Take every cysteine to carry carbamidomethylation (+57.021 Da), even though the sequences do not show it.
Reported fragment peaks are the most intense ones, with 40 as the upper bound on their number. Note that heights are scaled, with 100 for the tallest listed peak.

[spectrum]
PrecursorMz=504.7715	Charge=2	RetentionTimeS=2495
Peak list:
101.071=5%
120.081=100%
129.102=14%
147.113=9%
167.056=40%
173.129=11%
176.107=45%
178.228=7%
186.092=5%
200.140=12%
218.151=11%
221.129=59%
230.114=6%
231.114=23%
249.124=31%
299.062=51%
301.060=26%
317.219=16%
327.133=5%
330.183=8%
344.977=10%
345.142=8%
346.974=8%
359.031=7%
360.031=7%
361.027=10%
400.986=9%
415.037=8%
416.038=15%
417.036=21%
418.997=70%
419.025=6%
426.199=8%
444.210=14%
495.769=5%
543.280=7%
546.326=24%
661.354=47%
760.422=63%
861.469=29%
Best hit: FTVDTQVAK - 99%
Modified residues: none | Mass error: -0.3 ppm | Share of listed intensity explained: 57% | Bond coverage: 7 of 8 | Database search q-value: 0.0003 | Source protein: Ribonucleoside-diphosphate reductase (PBANKA_0611600, A0A509AGN9) | Residues: 791-799 | Protein's organism: Plasmodium berghei | Measured neutral mass: 1007.528 Da | Residues whose order the peaks leave open: T5-Q6
Peak labels:
y1: 147.11
y2: 218.15
y3: 317.22
y5: 546.33
y6: 661.35
y7: 760.42
y8: 861.47
b2: 249.12
y1-H2O: 129.10
y2-H2O: 200.14
b2-H2O: 231.11
b3-H2O: 330.18
a2: 221.13
prec-H2O^2+: 495.77
internal TQ: 230.11
internal DTQ-H2O: 327.13
internal DTQ: 345.14
internal VDTQ: 444.21
imm(Q): 101.07
imm(F): 120.08

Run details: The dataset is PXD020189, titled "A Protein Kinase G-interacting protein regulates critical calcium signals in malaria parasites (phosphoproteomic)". The sample originates from Plasmodium berghei ANKA. The study examines how the cGMP-dependent protein kinase PKG controls calcium signals in malaria parasites through its partner protein ICM1. Phosphoproteomic analysis in Plasmodium berghei gametocytes maps a densely phosphorylated ICM1 region whose phosphorylation depends on PKG activity. Recorded for this sample: strain: ANKA. Proteins were digested with trypsin. The instrument in this experiment was Orbitrap Fusion Lumos.